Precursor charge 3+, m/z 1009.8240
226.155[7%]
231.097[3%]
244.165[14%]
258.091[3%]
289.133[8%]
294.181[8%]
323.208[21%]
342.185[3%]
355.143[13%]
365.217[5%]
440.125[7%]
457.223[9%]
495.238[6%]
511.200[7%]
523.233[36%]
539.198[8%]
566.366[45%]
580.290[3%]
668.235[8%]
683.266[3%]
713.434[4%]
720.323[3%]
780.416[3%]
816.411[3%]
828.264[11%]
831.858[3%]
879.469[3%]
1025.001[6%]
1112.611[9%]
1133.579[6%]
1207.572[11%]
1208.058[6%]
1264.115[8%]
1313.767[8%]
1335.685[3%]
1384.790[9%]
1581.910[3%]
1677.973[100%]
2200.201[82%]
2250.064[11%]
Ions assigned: y2 at 244.165, y5 at 566.366, y6 at 713.434, y12 at 1313.767, y13 at 1384.790, y16 at 1677.973, y21 at 2200.201, b2 at 289.133, b3 at 440.125, b4 at 539.198, b5 at 668.235, b6 at 828.264, y2-H2O at 226.155, a4 at 511.200, internal C[Carbamidomethyl]P at 258.091, internal PPV at 294.181, internal PPK at 323.208, internal C[Carbamidomethyl]PP at 355.143, internal APPV at 365.217, internal PPC[Carbamidomethyl]PA at 523.233
Assignment: KC[Carbamidomethyl]C[Trioxidation]VEC[Carbamidomethyl]PPC[Carbamidomethyl]PAPPVAGPSVFLFPPKPK (confidence 0.35); or something unlisted (confidence 0.65)
Neutral mass: 3026.450 Da

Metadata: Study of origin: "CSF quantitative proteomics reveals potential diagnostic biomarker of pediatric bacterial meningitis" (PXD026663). The sample originates from Homo sapiens. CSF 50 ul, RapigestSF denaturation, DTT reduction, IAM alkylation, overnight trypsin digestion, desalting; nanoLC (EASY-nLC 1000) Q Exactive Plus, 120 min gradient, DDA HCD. Proteins were digested with trypsin. Fragment peaks have been charge-reduced to 1+ wherever their charge could be determined.